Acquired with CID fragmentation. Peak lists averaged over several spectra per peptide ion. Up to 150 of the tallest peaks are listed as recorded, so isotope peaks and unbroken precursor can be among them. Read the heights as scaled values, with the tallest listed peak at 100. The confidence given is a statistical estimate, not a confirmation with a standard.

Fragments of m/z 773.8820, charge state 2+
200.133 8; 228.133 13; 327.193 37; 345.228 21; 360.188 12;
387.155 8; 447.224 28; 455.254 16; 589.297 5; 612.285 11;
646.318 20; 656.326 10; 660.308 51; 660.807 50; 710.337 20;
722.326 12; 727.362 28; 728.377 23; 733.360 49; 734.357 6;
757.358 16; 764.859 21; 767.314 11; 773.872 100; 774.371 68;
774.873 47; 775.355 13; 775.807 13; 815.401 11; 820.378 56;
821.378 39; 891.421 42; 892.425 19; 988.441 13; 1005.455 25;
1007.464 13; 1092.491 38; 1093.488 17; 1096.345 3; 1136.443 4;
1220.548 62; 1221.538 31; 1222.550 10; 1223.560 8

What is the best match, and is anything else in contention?
NLVQSNASSGAASGGAR - high

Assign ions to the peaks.
360.19 = y4, 447.22 = y5 +S, 589.30 = y7 +AA, 646.32 = y8 +G, 820.38 = y10 +SS, 891.42 = y11 +A, 1005.46 = y12 +N, 1092.49 = y13 +S, 1220.55 = y14 +Q, 660.31 = y15 2+ +V, 228.13 = b2 +NL, 327.19 = b3 +V, 455.25 = b4 +Q, 656.33 = b6 +SN, 727.36 = b7 +A, 988.44 = y12-NH3, 710.34 = b7-NH3, 200.13 = a2, 764.86 = parent-H2O 2+, 773.87 = parent 2+, 660.81 = y15 2+ M+1, 728.38 = b7 M+1, 774.37 = parent 2+ M+1, 774.87 = parent 2+ M+2, 821.38 = y10 M+1, 892.43 = y11 M+1, 1093.49 = y13 M+1, 1221.54 = y14 M+1, 1222.55 = y14 M+2, 1223.56 = y14 M+3

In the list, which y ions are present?
y4, y5, y7, y8, y10, y11, y12, y13, y14 and y15.

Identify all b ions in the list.
b2, b3, b4, b6 and b7.

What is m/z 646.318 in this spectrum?
That peak, m/z 646.318, is y8: the last 8 residues (GAASGGAR), charge 1+.